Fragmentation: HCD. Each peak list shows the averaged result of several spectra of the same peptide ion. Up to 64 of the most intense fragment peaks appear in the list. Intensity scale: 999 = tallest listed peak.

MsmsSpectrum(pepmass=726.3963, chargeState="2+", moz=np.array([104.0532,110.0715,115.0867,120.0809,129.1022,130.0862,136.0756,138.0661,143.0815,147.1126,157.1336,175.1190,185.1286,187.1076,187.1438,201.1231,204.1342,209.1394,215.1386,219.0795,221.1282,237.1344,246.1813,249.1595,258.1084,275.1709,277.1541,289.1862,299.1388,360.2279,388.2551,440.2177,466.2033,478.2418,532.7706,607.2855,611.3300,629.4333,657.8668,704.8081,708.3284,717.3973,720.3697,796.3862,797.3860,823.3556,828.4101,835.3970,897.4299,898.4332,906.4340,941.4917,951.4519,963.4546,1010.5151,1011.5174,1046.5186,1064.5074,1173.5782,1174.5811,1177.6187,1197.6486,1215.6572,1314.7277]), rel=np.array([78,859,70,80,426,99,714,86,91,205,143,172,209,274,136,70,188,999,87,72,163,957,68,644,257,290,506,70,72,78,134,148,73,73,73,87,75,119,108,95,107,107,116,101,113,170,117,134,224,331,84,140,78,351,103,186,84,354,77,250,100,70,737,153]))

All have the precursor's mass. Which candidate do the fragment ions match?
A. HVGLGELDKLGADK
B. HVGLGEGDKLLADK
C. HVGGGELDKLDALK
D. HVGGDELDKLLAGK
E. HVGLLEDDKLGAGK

D
b and y ion matches: 5 for A, 5 for B, 5 for C, 15 for D and 9 for E.

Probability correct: 0.99
Identified fragments:
m/z 147.1126: y1
m/z 204.1342: y2
m/z 275.1709: y3
m/z 388.2551: y4
m/z 629.4333: y6
m/z 1215.6572: y12
m/z 1314.7277: y13
m/z 657.8668: y13^2
m/z 237.1344: b2
m/z 466.2033: b5
m/z 708.3284: b7
m/z 823.3556: b8
m/z 951.4519: b9
m/z 532.7706: b10^2
m/z 1177.6187: b11
m/z 129.1022: y1-18
m/z 130.0862: y1-17
m/z 187.1076: y2-17
m/z 1197.6486: y12-18
m/z 1046.5186: b10-18
m/z 209.1394: a2
m/z 157.1336: internal LA-28
m/z 185.1286: internal LA
m/z 110.0715: immonium H